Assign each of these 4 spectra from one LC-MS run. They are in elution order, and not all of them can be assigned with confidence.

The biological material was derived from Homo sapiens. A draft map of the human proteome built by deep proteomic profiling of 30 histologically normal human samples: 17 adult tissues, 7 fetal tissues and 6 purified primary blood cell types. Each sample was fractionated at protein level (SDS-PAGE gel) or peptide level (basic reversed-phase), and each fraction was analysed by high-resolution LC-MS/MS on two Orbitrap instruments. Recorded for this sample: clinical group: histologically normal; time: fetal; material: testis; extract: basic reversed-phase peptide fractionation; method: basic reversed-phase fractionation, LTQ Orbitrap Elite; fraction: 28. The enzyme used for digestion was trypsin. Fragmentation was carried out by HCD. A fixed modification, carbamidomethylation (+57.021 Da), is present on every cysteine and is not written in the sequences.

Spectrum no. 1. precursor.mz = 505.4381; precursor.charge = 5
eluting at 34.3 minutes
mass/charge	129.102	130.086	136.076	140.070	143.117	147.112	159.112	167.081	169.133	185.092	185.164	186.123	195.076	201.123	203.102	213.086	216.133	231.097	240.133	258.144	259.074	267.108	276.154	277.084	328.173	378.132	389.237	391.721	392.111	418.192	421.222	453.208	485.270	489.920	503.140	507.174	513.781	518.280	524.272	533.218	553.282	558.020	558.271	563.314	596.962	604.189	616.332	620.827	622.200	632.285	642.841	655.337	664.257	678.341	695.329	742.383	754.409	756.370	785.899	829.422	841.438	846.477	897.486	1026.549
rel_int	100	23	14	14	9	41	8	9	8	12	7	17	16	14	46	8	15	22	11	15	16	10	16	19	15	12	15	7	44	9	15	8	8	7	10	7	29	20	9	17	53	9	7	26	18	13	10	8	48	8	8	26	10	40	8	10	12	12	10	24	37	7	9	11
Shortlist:
* TEM[+15.9949]EDLMSSKDDVGKSVHELEK	99%
Molecular formula: C103H171N27O42S2 | Order taken from the database: T1-E2
Marked peaks: 129.102 y1-H2O, 553.282 y15+++, 622.200 b5, 203.102 a2, 392.111 M[+15.9949]ED internal, 147.112 y1, 678.341 y12++, 841.438 y7, 513.781 y9++, 655.337 y5, 563.314 y10++, 829.422 y15++, 130.086 y1-NH3, 231.097 b2, 518.280 y4, 277.084 EM[+15.9949] internal, 596.962 y16+++, 186.123 GK internal, 276.154 y2, 259.074 EM[+15.9949]-H2O internal, 421.222 y7++, 328.173 y5++, 216.133 SK internal, 389.237 y3, 258.144 y2-H2O, 604.189 b5-H2O, 378.132 b3, 754.409 y6, 1026.549 y9, 267.108 HE internal, 742.383 y13++, 785.899 y14++, 418.192 SSKD internal, 524.272 y14+++, 485.270 y8++, 453.208 SVHE internal, 213.086 b2-H2O, 620.827 y11++, 507.174 b4

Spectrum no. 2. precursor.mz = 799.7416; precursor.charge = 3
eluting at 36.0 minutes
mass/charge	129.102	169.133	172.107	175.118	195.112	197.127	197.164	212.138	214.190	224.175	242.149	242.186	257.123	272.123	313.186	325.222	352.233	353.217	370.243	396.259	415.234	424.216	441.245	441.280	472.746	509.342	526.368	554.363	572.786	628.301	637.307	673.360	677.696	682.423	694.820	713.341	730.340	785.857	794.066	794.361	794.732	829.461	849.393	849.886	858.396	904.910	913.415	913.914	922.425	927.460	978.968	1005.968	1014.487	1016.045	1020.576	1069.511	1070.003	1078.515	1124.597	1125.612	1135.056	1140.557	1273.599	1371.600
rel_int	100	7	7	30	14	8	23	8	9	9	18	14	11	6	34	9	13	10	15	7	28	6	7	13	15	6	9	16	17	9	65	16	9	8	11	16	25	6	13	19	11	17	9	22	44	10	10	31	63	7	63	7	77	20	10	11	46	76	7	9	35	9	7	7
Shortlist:
* KIQALQQQADEAEDRAQGLQ[+0.9840]R	65%
* KIQALQQQADEAEDRAQ[+0.9840]GLQR	30%
The fragments leave the site open.
Marked peaks (first sequence): 1014.487 y18++, 1078.515 y19++, 637.307 y11++, 978.968 y17++, 922.425 y16++, 1070.003 y19-NH3++, 858.396 y15++, 1135.056 y20++, 313.186 IQA internal, 913.914 y16-NH3++, 175.118 y1, 415.234 y7++, 730.340 y13++, 849.886 y15-NH3++, 794.361 y14++, 242.149 IQ internal, 572.786 y10++, 829.461 y7, 554.363 b5, 673.360 y6, 370.243 b3, 472.746 y8++, 242.186 b2, 352.233 b3-H2O, 441.280 b4, 794.066 precursor-NH3+++, 694.820 y12++, 257.123 QQ internal, 1069.511 y19-H2O++, 353.217 b3-NH3, 913.415 y16-H2O++, 214.190 a2, 849.393 y15-H2O++, 628.301 y11-H2O++, 224.175 b2-H2O, 526.368 a5, 212.138 b4-H2O++, 682.423 b6, 1005.968 y18-NH3++, 1273.599 y11, 1371.600 y12-NH3, 1124.597 b10, 441.245 QALQ internal, 927.460 y8-NH3, 785.857 y14-NH3++

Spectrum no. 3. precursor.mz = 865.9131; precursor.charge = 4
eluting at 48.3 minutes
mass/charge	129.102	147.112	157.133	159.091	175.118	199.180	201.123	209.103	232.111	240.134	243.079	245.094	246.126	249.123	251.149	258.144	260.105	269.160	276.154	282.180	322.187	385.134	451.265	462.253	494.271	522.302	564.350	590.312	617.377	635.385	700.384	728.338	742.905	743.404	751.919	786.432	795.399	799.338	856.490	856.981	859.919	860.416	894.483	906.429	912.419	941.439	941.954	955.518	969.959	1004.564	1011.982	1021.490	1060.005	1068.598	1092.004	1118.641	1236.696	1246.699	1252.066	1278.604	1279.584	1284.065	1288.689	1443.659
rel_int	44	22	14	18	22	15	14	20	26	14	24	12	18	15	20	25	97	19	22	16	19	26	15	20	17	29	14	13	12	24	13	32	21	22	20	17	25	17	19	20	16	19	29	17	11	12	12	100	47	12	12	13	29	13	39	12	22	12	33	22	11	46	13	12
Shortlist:
* VCISILHAPGDDPM[+15.9949]GYESSAERWSPVQSVEK	90%
Molecular formula: C149H230N40O51S2 | Order taken from the database: V1-C2, I3-A8, P9-D12, P13-M14, G15-Y16, S18-S24, P25-V26, S28-V29
Marked peaks: 260.105 b2, 969.959 y17++, 1284.065 y23++, 129.102 y1-H2O, 1092.004 y19++, 1252.066 y23-CH4SO++, 728.338 y19+++, 894.483 b8, 1060.005 y19-CH4SO++, 385.134 PGDD internal, 232.111 a2, 795.399 y14++, 258.144 y2-H2O, 276.154 y2, 147.112 y1, 1278.604 b12, 462.253 y4, 322.187 LHA internal, 860.416 y15++ 13C, 159.091 imm W, 786.432 y7, 859.919 y15++, 451.265 SILH internal, 590.312 y5

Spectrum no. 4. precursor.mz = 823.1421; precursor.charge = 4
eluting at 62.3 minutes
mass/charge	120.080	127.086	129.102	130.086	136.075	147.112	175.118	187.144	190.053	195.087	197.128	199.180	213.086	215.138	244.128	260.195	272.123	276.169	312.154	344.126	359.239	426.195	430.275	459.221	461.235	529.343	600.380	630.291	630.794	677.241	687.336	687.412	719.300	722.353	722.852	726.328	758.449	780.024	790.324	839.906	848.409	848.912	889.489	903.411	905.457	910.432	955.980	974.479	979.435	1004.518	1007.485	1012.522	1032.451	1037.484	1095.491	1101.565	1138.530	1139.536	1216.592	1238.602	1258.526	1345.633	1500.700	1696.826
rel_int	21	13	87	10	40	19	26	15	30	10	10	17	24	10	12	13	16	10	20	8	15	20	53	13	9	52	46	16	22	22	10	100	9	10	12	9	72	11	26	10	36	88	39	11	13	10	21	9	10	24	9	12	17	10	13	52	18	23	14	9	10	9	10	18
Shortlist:
* [+42.0106]-M[+15.9949]DDKELIEYFKSQMKEDPDMASAVAAIR	99%
Molecular formula: C141H225N35O49S3 | Order taken from the database: D2-E5, Y9-F10, S12-K15, A26-I27
Marked peaks: 687.412 y7, 758.449 y8, 430.275 y4, 529.343 y5, 1101.565 y11, 600.380 y6, 136.075 imm Y, 889.489 y9, 190.053 b1, 790.324 b6, 175.118 y1, 213.086 DP internal, 1004.518 y10, 677.241 b5, 120.080 imm F, 1032.451 b8, 359.239 y3, 1216.592 y12, 244.128 DK internal, 903.411 b7, 910.432 y17++, 276.169 FK internal, 1037.484 b16++, 726.328 b6-CH4SO, 974.479 y18++, 1345.633 y13, 344.126 PDM internal